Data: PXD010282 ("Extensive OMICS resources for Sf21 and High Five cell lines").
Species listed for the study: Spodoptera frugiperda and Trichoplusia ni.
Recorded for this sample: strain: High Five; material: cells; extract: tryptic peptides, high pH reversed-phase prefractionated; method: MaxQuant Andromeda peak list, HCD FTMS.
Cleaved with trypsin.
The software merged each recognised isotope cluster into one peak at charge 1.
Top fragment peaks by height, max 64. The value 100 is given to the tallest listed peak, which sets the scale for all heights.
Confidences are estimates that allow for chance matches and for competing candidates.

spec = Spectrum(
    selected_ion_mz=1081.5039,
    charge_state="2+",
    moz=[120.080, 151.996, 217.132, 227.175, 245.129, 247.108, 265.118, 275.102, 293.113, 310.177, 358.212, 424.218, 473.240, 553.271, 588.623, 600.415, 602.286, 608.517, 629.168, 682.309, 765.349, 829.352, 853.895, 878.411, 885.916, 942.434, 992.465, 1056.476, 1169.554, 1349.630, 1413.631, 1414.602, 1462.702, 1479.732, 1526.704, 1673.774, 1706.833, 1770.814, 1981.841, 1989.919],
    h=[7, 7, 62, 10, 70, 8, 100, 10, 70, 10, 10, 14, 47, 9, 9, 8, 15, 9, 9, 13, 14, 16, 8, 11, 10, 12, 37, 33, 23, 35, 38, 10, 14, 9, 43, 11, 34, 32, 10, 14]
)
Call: EYVPFLDELNLM[+15.9949]EENYK
Chance of being right: 99%
Runners-up: none close
Modifications: oxidation on M12 | Chemical formula: C98H144N20O33S | Mass error: +0.3 ppm | Explained intensity: 82% | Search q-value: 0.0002 | Taxon: Trichoplusia ni | Residues the ladder does not order: E1-Y2, D7-E8, Y16-K17
Fragment ions:
imm(F): 120.08
internal PF-CO: 217.13
internal PF: 245.13
a2: 265.12
b2-H2O: 275.10
b2: 293.11
y2: 310.18
internal PFL: 358.21
y3: 424.22
internal PFLD: 473.24
y4: 553.27
internal PFLDE: 602.29
y5: 682.31
y6-CH4SO: 765.35
y6: 829.35
y14 2+: 885.92
y7: 942.43
y8: 1056.48
y9: 1169.55
y11-CH4SO: 1349.63
y11: 1413.63
b12-H2O: 1462.70
y12: 1526.70
y13: 1673.77
y14-CH4SO: 1706.83
y14: 1770.81